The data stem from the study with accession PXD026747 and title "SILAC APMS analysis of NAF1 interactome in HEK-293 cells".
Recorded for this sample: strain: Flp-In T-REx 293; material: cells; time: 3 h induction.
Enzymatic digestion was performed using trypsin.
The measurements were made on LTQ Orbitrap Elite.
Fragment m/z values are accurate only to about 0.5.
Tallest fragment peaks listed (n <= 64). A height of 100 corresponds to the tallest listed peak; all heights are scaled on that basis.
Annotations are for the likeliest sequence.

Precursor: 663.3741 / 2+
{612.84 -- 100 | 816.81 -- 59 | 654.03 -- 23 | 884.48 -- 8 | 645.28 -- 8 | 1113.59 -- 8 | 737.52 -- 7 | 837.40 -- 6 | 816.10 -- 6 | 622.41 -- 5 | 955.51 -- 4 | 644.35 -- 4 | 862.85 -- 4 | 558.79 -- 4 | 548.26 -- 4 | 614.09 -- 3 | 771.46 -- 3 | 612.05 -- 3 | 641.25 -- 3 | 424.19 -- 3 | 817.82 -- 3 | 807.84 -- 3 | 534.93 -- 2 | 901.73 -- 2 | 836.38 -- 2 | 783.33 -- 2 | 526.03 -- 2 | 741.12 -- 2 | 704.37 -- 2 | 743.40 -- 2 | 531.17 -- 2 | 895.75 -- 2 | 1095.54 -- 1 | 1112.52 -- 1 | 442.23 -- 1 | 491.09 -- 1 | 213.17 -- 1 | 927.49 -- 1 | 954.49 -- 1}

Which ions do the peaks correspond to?
ion	m/z
y6	622.41
y7 +D	737.52
y8 +F	884.48
y9 +A	955.51
y11 +GT	1113.59
b2 +VL	213.17
b5 +GTA	442.23
b7 +FD	704.37
y11-H2O	1095.54
y11-H2O++	548.26
b5-H2O	424.19
b8-H2O	783.33
parent-H2O++	654.03

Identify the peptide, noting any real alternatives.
{"VLGTAFDPFLGGK(+4.03)": "99%"}

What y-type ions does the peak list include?
y6, y7, y8, y9 and y11.

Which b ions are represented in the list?
b2, b5 and b7.